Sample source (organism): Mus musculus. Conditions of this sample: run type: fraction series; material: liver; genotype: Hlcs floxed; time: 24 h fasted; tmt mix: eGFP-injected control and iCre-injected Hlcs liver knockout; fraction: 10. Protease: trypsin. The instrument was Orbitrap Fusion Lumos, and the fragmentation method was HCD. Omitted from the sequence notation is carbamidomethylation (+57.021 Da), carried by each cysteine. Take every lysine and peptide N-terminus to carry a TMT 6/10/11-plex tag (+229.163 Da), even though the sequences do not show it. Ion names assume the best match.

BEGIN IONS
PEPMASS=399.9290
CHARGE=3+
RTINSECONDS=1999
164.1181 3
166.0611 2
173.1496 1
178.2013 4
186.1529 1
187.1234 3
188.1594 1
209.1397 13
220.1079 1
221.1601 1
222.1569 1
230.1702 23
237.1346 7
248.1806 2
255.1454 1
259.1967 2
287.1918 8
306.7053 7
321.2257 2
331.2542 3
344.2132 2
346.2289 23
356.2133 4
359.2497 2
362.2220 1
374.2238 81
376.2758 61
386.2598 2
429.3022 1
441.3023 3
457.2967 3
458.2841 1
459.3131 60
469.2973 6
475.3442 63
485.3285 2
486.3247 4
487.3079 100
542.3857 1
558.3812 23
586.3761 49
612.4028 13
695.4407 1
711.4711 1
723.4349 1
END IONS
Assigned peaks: int(VH-CO) 209.1397, intact tag 230.1702, int(VH) 237.1346, a1 259.1967, b1 287.1918, y3++ 306.7053, a2 346.2289, b2-H2O 356.2133, y1-NH3 359.2497, b5++ 362.2220, b2 374.2238, y1 376.2758, a3 459.3131, b3-H2O 469.2973, y2 475.3442, b3 487.3079, a4 558.3812, b4 586.3761, y3 612.4028, a5 695.4407, y4 711.4711, b5 723.4349
Ranking: {"GSLVHVK": "very strong, 99%"}
Mods: only the fixed ones | Formula: C49[13C]8H98N12[15N]2O13 | Mass error: +0.4 ppm | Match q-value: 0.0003 | Stretches of unproven order: none